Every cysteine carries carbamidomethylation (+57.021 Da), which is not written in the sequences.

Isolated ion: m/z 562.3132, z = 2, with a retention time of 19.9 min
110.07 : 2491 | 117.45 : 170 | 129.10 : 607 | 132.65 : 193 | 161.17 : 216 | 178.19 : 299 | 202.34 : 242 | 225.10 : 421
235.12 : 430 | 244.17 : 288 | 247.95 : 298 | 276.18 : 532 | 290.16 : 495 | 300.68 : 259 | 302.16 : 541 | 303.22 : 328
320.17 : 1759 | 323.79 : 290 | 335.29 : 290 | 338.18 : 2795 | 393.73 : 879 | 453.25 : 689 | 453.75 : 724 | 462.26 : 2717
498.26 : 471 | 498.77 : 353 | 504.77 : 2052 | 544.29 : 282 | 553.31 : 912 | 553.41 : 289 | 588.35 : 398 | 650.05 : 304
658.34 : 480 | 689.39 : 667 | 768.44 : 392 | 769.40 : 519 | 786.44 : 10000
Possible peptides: {"LSHPTTSRPK": "99%"}
Modifications: none; Error: -2.4 ppm; Bond coverage: 5 of 9; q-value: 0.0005; Protein match: SH3 domain-containing kinase-binding protein 1 (SH3KBP1, Q96B97); Protein's organism: Homo sapiens; Order not shown by the fragments: L1-S2, T6-R8, P9-K10
Identified fragments: 110.07 -> Imm-H; 129.10 -> y1-H2O; 225.10 -> internal SH; 235.12 -> internal HP; 244.17 -> y2; 320.17 -> b3-H2O; 338.18 -> b3; 393.73 -> y7++; 453.25 -> y8-H2O++; 453.75 -> y8-H2O++ isotope; 462.26 -> y8++; 553.31 -> precursor-H2O++; 588.35 -> y5; 689.39 -> y6; 768.44 -> y7-H2O; 786.44 -> y7

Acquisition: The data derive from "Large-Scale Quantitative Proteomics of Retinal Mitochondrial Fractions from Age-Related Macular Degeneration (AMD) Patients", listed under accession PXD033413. Organism of origin: Homo sapiens. RPE pellets freeze/thawed, differential centrifugation to organelle-enriched fraction; surfactant cocktail extraction, precipitation, on-pellet tryptic digestion; nano-LC (65 cm C18, 180 min) Orbitrap Fusion Lumos DDA, HCD, 240k MS1 (IonStar label-free). Proteins were digested with trypsin. The data come from Orbitrap Fusion Lumos.